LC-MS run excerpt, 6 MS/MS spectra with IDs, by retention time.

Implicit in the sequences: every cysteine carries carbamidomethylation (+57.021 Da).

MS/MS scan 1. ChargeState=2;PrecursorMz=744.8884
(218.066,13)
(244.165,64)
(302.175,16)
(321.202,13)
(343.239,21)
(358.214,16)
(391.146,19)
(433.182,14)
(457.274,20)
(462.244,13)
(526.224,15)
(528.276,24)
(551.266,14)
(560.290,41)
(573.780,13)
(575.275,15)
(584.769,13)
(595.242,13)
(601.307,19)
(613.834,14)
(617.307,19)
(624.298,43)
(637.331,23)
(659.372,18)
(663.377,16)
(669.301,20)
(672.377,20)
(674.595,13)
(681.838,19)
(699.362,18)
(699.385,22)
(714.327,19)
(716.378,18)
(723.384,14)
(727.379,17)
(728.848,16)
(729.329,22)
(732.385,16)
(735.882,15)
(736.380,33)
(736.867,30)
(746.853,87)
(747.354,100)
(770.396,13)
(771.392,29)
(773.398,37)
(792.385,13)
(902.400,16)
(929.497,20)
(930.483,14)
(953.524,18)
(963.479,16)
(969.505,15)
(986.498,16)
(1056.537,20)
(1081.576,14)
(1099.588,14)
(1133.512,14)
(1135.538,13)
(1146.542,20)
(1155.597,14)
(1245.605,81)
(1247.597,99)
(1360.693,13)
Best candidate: KLGGTCVNVGCVPK
Conf.: 0.99
Cleavages seen: 9 of 13 | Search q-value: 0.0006
Fragment annotation: 244.165 y2; 343.239 y3; 457.274 b5; 560.290 y5; 573.780 b11^2; 617.307 b6; 624.298 y12^2; 699.362 b7-NH3; 716.378 b7; 735.882 prec-H2O^2; 736.380 prec-NH3^2; 773.398 y7; 929.497 b9; 986.498 b10; 1146.542 b11; 1245.605 b12; 1247.597 y12; 1360.693 y13

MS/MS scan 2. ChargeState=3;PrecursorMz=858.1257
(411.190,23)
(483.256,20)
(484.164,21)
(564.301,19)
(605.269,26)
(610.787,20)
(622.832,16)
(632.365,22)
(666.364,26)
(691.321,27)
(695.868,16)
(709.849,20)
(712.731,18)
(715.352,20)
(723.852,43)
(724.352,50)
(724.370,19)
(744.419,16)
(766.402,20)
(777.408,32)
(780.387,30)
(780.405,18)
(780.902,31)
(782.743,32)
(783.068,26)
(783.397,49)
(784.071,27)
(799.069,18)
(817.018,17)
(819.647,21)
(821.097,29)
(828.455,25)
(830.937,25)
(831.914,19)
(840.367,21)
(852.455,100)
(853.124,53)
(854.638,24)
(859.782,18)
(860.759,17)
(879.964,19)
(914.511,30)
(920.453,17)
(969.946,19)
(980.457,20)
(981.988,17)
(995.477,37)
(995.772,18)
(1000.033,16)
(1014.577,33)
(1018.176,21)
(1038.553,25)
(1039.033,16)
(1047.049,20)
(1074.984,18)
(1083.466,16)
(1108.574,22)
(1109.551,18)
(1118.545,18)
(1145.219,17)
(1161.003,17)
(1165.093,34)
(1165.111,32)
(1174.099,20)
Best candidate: LILGTHTSDEQNHLVVACVQIPK
Conf.: 0.90
Cleavages seen: 7 of 22 | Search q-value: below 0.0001
Fragment annotation: 632.365 y11^2; 715.352 b13-NH3^2; 723.852 b13^2; 724.352 b13^2 M+1; 744.419 y6; 780.387 b14^2; 852.455 prec-NH3^3; 914.511 y8; 1108.574 b20^2; 1165.093 y21-NH3^2; 1165.111 b21^2

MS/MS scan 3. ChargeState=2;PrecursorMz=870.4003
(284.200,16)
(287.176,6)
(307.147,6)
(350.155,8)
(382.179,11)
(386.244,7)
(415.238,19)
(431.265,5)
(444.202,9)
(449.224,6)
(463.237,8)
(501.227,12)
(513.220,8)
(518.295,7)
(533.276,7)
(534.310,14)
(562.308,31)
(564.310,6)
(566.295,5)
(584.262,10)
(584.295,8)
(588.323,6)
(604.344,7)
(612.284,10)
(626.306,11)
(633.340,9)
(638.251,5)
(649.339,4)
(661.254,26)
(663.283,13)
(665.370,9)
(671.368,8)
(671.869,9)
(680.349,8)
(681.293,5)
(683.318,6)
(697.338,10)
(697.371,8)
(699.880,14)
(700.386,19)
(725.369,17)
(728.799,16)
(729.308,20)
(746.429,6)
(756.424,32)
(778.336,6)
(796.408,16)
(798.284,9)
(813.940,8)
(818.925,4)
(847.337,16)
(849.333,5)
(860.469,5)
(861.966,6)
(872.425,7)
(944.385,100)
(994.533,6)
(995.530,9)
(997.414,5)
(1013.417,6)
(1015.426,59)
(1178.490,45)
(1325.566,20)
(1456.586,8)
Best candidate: ALVMFYAPWCGHCK
Conf.: 0.99
Cleavages seen: 11 of 13 | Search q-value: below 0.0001
Fragment annotation: 284.200 b3; 307.147 y2; 382.179 internal-FYA; 415.238 b4; 444.202 y3; 501.227 y4; 513.220 internal-MFYA; 534.310 a5; 562.308 b5; 638.251 internal-PWCGH; 661.254 y5; 663.283 y10^2; 697.371 a6; 725.369 b6; 728.799 y11^2; 778.336 y12^2; 796.408 b7; 798.284 internal-PWCGHC; 847.337 y6; 944.385 y7; 1015.426 y8; 1178.490 y9; 1325.566 y10; 1456.586 y11

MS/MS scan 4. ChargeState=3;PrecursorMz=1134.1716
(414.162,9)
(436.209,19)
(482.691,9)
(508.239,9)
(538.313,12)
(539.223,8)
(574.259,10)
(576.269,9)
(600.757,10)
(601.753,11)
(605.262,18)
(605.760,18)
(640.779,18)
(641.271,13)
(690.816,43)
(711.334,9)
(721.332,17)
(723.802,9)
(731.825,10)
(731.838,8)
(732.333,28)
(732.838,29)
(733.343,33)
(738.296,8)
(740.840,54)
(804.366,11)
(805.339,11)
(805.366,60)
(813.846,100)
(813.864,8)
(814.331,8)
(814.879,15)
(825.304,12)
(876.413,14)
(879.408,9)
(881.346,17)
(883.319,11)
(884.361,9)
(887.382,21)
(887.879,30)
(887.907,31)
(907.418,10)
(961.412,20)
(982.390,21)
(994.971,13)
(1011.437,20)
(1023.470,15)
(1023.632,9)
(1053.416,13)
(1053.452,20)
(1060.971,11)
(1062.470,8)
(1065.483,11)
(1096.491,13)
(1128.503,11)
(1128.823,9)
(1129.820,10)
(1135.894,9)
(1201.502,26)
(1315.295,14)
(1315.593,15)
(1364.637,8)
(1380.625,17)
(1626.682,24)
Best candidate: [Gln->pyro-Glu]-QTFPGHESDINAVTFFPNGSAFATGSDDATCR
Conf.: 0.90
Cleavages seen: 10 of 31 | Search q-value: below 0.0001
Fragment annotation: 482.691 b9-H2O^2; 574.259 internal-PNGSAF; 600.757 y11^2; 605.262 b11^2; 605.760 b11^2 M+1; 640.779 b12^2; 731.838 b14-H2O^2; 740.840 b14^2; 805.339 y16-NH3^2; 805.366 b15-H2O^2; 813.846 y16^2; 881.346 y8; 887.382 y17^2; 887.879 y17^2 M+1; 887.907 b16^2; 982.390 b9; 1011.437 y19^2; 1060.971 y20^2; 1065.483 b20^2; 1096.491 y21^2; 1626.682 y16

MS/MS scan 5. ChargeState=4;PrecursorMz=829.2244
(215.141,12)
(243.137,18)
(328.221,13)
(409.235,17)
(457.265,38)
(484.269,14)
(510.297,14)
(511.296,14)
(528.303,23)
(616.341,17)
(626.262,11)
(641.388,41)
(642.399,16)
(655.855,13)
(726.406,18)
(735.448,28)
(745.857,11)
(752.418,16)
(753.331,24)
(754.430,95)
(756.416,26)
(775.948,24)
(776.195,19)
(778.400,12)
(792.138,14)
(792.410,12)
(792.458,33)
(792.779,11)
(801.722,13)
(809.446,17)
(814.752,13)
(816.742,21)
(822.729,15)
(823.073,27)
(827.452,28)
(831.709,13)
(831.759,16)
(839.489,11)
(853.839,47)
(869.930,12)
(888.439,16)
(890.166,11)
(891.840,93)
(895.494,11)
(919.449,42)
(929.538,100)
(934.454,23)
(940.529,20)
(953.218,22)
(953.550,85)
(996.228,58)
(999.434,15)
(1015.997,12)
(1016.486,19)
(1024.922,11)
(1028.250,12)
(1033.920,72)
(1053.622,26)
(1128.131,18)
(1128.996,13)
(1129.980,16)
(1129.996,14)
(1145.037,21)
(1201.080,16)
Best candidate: TLLEALDAILPPQRPTDKPLRLPIQDVYK
Conf.: 0.90
Cleavages seen: 10 of 28 | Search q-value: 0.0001
Fragment annotation: 215.141 b2; 243.137 internal-LE; 328.221 b3; 457.265 b4; 510.297 b5-H2O; 528.303 b5; 641.388 b6; 735.448 y12^2; 754.430 y19^3; 756.416 b7; 809.446 b8-H2O; 827.452 b8; 891.840 y23^3; 929.538 y24^3; 940.529 b9; 953.218 y25^3; 996.228 y26^3; 1033.920 y27^3; 1053.622 b10

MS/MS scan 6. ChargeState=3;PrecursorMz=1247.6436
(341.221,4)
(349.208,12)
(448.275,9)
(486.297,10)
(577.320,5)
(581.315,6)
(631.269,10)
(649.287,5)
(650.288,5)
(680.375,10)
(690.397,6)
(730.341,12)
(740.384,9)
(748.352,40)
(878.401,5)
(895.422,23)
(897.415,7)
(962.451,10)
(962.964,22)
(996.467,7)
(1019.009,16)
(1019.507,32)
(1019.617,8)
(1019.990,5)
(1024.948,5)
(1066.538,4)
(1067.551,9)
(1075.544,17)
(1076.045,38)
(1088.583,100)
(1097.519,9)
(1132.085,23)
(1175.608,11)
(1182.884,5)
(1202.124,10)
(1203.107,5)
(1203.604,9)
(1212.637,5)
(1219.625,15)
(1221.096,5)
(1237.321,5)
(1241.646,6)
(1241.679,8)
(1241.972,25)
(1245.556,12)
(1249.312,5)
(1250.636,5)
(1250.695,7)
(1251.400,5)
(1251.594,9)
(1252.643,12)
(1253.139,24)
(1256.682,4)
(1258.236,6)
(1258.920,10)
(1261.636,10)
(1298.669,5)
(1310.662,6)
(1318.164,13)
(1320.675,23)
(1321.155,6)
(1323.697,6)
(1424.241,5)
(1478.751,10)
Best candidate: EQIYDVFTTM[Oxidation]PQNIQVILLSATMPSDVLEVTTK
Conf.: 0.90
Cleavages seen: 13 of 32 | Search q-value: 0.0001
Fragment annotation: 341.221 internal-IQV; 349.208 y3; 448.275 y4; 577.320 y5; 631.269 b5-H2O; 649.287 b5; 680.375 internal-PQNIQV; 690.397 y6; 730.341 b6-H2O; 748.352 b6; 878.401 b7-NH3; 895.422 b7; 996.467 b8; 1088.583 y10; 1097.519 b9; 1219.625 y11; 1241.646 prec-H2O^3; 1241.972 prec-NH3^3; 1320.675 y12; 1478.751 y14

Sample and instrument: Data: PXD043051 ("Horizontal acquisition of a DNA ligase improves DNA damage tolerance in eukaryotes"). Species sampled: Adineta vaga. Enzyme used for proteolysis: trypsin. Which instrument? timsTOF Pro.